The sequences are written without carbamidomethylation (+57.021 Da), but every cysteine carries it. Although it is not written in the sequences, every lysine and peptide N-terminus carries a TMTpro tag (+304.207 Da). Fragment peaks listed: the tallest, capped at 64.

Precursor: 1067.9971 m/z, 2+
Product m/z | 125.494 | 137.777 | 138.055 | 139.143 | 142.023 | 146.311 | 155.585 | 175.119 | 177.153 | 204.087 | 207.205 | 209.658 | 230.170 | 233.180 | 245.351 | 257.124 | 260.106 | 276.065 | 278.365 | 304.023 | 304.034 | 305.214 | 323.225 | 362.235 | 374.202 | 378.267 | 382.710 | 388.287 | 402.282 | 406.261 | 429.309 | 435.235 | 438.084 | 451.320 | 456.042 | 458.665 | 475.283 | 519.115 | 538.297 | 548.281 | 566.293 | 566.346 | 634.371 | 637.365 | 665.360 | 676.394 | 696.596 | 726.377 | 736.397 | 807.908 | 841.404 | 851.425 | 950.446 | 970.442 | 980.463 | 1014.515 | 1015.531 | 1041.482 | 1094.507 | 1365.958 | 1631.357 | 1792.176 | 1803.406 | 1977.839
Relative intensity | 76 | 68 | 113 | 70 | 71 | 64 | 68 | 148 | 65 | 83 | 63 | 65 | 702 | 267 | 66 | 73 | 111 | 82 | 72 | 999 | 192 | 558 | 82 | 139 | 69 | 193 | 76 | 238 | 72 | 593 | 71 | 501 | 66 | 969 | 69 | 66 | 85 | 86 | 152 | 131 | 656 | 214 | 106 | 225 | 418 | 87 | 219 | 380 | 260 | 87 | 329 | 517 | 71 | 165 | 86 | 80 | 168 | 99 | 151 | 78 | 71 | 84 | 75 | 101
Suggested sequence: TCVADENAEN(+0.98)CDK (99%)
Calculated mass: 2133.9804 Da
Error: -0.3 ppm
Intensity explained: 50%
Bond coverage: 12 of 12
Protein: Albumin (Alb, P02770)
Protein positions: 76-88
Species: Rattus norvegicus
Fragment matches: 451.320: y1 | 566.293: b2 | 406.261: b1 | 305.214: whole tag | 851.425: b5 | 665.360: b3 | 726.377: y3 | 841.404: y4 | 736.397: b4 | 637.365: a3 | 566.346: y2 | 378.267: a1 | 970.442: y5 | 538.297: a2 | 1094.507: b7 | 548.281: b2-H2O | 260.106: internal CV | 1041.482: y6 | 980.463: b6 | 276.065: internal N(+0.98)C

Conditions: The origin of the sample is Rattus norvegicus. Conditions of this sample: strain: Wistar (RjHan:WI), male; material: liver; fraction: 2. Digestion: trypsin. Instrument used: Q Exactive HF. Fragmentation used: HCD.